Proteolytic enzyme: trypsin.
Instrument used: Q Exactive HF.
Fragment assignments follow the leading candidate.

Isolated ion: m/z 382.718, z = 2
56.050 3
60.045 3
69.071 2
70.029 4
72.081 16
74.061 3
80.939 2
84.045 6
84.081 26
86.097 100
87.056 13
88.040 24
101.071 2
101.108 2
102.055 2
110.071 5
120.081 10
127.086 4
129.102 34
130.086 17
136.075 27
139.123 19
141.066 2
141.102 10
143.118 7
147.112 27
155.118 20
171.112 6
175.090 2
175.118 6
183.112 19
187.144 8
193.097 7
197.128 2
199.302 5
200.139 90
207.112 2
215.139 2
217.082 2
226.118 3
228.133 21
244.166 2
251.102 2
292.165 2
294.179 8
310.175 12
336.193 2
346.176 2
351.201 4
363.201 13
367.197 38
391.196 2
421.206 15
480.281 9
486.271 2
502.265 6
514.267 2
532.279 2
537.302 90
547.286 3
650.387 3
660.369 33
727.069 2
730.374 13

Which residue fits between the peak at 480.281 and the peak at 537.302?
Gap of 57.021 observed, consistent with residue mass 57.021 for glycine (G).

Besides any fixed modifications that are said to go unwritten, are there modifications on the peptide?
Modifications to report: none.

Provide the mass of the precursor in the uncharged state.
(m/z − 1.00728) × 2 = 763.421 Da.

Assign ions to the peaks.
[(84.081, "immonium K-NH3"), (86.097, "immonium L/I"), (87.056, "a1"), (101.108, "immonium K"), (129.102, "y1-H2O"), (130.086, "y1-NH3"), (136.075, "immonium Y"), (143.118, "int IG-CO"), (147.112, "y1"), (171.112, "int IG"), (200.139, "a2"), (228.133, "b2"), (292.165, "y2-H2O"), (310.175, "y2"), (367.197, "y3"), (391.196, "int GLGY"), (480.281, "y4"), (537.302, "y5"), (650.387, "y6")]

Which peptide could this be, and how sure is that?
NIGLGYK
Probability: 0.99

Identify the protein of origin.
Small ribosomal subunit protein uS17 (G4VDH7), residues 25 to 31.